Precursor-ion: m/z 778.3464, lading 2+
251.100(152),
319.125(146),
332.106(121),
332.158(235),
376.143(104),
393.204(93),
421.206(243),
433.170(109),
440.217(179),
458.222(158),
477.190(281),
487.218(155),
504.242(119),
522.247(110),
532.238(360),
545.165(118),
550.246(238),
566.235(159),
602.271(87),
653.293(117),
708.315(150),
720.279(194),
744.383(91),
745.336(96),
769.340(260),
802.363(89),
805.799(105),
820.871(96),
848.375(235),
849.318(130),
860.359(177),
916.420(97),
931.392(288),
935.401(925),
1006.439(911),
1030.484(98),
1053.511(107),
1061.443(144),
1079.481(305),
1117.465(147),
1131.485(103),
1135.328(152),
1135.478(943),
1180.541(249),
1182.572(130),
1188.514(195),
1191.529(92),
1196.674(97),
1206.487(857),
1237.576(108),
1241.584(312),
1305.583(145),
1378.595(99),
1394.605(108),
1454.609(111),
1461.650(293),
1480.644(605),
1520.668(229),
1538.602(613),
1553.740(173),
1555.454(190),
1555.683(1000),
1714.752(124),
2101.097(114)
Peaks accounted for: 319.125 [y4]; 376.143 [y5 +G]; 477.190 [y6 +T]; 720.279 [y8 +NE]; 848.375 [y9 +K]; 935.401 [y10 +S]; 1006.439 [y11 +A]; 1135.478 [y12 +E]; 1305.583 [y14 +VA]; 653.293 [y14²⁺]; 251.100 [b2 +YS]; 421.206 [b4 +VA]; 550.246 [b5 +E]; 708.315 [b7 +AS]; 1079.481 [b10 +KNE]; 1180.541 [b11 +T]; 1237.576 [b12 +G]; 1480.644 [b15 +GGE]; 1117.465 [y12-H2O]; 1188.514 [y13-H2O]; 332.158 [b3-H2O]; 532.238 [b5-H2O]; 769.340 [precursor-H2O²⁺]; 1555.683 [precursor]
Assignment: YSVAEASKNETGGGEG, probability 99%
Modified residues: none
Elemental formula: C63H98N18O28
Monoisotopic mass: 1554.6798 Da
Error: -1.0 ppm
Matched intensity: 55%
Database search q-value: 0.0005

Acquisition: The sample derives from Mus musculus. Dialysate: collected in capillaries, C18 ZipTip cleanup. Tissue: three-step extraction (water, acidified acetone, 0.25% formic acid). nanoElute C18 column (75 µm x 150 mm), 0.1% formic acid/acetonitrile gradient, timsTOF Pro, DDA-PASEF or PRM-PASEF. The peptides under study were measured in the absence of a protease digestion step. Tandem mass spectra were obtained on timsTOF Pro.